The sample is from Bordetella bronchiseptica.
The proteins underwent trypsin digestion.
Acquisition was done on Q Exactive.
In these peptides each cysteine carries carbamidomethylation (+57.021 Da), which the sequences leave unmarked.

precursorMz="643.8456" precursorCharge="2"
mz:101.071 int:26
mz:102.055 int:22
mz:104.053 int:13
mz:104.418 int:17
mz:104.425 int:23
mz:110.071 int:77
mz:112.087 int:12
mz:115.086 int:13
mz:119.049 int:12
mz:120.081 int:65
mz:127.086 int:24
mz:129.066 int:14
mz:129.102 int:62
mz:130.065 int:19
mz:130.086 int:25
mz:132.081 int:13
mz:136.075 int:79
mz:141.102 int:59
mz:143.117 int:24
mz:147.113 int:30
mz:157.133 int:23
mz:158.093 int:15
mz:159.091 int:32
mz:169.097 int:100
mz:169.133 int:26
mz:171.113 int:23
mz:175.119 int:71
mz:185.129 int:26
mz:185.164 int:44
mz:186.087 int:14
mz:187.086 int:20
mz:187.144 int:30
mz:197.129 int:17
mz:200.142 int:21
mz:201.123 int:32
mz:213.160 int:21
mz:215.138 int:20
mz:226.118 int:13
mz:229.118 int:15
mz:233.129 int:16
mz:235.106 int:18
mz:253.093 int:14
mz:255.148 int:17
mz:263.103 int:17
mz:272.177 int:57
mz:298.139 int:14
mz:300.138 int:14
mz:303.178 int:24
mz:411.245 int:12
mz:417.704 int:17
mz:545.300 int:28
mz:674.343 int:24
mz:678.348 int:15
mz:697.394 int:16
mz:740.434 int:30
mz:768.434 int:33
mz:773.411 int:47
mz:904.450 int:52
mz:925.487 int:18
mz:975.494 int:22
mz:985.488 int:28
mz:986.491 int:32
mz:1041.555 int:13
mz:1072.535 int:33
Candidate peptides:
- ITPAMVEIEQR: 99%
PTMs: none
Elemental formula: C55H95N15O18S
Theoretical neutral mass: 1285.6700 Da
Explained intensity: 26%
Protein match: Molybdopterin-binding domain protein (L490_3797, A0ABR4RC32)
Neutral mass: 1285.677 Da
Residues the ladder does not order: I1-T2, I8-E9
Marked peaks:
101.071 immonium Q
102.055 immonium E
104.053 immonium M
112.087 immonium R-17
158.093 y1-17
175.119 y1
187.144 a2
197.129 b2-18
215.138 b2
300.138 internal PAM
303.178 y2
545.300 y4
674.343 y5
773.411 y6
904.450 y7
975.494 y8
1072.535 y9